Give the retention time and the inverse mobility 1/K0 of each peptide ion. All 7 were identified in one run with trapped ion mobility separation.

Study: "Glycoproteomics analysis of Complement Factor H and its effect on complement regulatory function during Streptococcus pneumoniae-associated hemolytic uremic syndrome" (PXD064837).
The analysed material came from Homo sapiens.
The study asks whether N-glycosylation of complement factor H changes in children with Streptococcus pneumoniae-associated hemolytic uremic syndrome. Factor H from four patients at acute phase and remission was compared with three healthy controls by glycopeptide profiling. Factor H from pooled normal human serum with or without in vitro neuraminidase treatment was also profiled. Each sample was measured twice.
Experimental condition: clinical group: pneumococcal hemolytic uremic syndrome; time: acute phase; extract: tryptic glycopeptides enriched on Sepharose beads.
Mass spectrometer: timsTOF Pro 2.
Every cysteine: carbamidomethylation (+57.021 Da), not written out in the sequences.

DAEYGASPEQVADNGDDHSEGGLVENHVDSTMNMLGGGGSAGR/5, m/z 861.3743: 13.2 min, 1/K0 1.056
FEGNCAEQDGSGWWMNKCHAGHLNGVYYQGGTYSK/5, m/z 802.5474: 12.3 min, 1/K0 0.939
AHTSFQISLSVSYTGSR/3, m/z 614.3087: 28.2 min, 1/K0 0.852
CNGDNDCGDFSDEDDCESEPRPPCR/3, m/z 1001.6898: 7.6 min, 1/K0 0.937
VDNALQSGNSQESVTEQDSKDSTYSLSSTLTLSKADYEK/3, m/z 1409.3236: 12.8 min, 1/K0 1.206
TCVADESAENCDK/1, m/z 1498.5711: 4.5 min, 1/K0 1.467
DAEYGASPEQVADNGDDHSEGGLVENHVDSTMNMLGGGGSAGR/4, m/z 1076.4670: 13.2 min, 1/K0 0.979